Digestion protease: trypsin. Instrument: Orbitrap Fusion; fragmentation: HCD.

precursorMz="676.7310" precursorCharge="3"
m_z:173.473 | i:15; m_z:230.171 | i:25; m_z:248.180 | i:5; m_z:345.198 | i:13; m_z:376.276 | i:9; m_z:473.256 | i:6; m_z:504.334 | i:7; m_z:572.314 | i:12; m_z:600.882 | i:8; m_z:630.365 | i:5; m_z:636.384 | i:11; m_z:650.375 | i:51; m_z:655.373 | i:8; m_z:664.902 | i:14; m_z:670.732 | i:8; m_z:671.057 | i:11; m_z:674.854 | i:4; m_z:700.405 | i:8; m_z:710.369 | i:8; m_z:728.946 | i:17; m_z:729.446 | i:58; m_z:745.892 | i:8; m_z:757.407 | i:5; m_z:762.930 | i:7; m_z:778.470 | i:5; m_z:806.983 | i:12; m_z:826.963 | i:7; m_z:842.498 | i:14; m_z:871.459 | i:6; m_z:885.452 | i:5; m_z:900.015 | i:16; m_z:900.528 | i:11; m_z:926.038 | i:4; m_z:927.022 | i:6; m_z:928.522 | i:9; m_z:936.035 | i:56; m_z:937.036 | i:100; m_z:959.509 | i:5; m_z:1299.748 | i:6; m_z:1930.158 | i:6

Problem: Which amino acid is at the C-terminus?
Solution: The residue is lysine (K).

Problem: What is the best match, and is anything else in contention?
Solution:
1) [+229.1629]-DAGVGAGAGGK[+229.1629]PGAGAK[+229.1629] | 99%

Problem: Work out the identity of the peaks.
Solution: 729.45 [y6] | 650.38 [b11(2+)] | 230.17 [intact tag] | 728.95 [y13(2+)] | 664.90 [y11(2+)] | 842.50 [y16(2+)] | 345.20 [b1] | 806.98 [y15(2+)] | 572.31 [b4] | 636.38 [y10(2+)] | 671.06 [precursor-17(3+)] | 376.28 [y1] | 600.88 [y9(2+)] | 670.73 [precursor-18(3+)] | 826.96 [b16(2+)] | 762.93 [b14(2+)] | 504.33 [y3] | 473.26 [b3] | 1299.75 [b11] | 757.41 [b7] | 885.45 [b9] | 778.47 [y14(2+)]